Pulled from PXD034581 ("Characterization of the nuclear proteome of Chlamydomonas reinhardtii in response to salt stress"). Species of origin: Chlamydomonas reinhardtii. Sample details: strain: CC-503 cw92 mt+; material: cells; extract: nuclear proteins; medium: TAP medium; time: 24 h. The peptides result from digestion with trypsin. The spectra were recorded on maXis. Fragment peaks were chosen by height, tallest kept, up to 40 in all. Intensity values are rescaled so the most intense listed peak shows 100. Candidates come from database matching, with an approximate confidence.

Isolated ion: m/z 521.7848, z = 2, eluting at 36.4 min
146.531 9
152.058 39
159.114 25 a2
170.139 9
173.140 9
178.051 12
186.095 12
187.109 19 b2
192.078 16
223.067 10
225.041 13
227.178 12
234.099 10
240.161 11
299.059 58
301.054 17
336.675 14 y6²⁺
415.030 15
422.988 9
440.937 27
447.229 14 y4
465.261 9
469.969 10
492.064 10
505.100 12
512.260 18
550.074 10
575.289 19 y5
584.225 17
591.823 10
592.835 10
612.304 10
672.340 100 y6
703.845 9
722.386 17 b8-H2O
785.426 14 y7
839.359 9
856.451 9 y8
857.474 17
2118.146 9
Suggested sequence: SVALPQGSQR
ID confidence: 99%
Competing matches: none
PTMs: none
Chemical formula: C43H75N15O15
Calculated monoisotopic mass: 1041.5567 Da
Intensity explained: 34%
Bonds covered: 5 of 9
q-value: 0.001
From protein: Uncharacterized protein (CHLRE_17g744147v5, A0A2K3CS00)
Protein positions: 442-451
Taxon: Chlamydomonas reinhardtii
Neutral mass: 1041.555 Da
Residues whose order the peaks leave open: S1-V2, G7-R10